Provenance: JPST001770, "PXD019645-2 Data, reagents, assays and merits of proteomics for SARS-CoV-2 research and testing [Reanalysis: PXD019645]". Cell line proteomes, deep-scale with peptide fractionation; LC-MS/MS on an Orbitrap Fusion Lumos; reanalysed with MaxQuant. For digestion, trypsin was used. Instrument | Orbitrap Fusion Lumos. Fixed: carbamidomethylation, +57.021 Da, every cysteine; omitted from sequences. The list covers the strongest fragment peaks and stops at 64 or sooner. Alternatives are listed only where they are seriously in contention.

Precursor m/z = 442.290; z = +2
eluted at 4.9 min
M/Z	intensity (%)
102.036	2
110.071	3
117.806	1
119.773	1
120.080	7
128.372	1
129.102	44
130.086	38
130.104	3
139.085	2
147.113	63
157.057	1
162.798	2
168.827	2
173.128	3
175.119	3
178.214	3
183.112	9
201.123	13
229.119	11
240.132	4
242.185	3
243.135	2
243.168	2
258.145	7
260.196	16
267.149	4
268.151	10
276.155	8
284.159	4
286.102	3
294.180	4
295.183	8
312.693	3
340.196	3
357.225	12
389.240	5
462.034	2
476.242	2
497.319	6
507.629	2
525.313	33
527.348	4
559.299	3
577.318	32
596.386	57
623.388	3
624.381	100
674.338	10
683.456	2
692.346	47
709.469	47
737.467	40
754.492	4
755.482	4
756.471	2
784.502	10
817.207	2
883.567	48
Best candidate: VTRPAVLK [0.99]
Mods: none | Monoisotopic mass: 882.5651 Da | Matched intensity: 73% | Cleavages seen: 6 of 7 | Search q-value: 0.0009 | Precursor neutral mass: 882.565 Da
Interpreted peaks:
mz,ion
129.102,y1-H2O
130.086,y1-NH3
130.104,y1-H2O isotope
147.113,y1
173.128,a2
183.112,b2-H2O
201.123,b2
242.185,y2-H2O
243.168,y2-NH3
260.196,y2
312.693,b6++
340.196,b3-NH3
357.225,b3
497.319,a5
525.313,b5
527.348,y5
596.386,a6
624.381,b6
683.456,y6
709.469,a7
737.467,b7
784.502,y7
883.567,precursor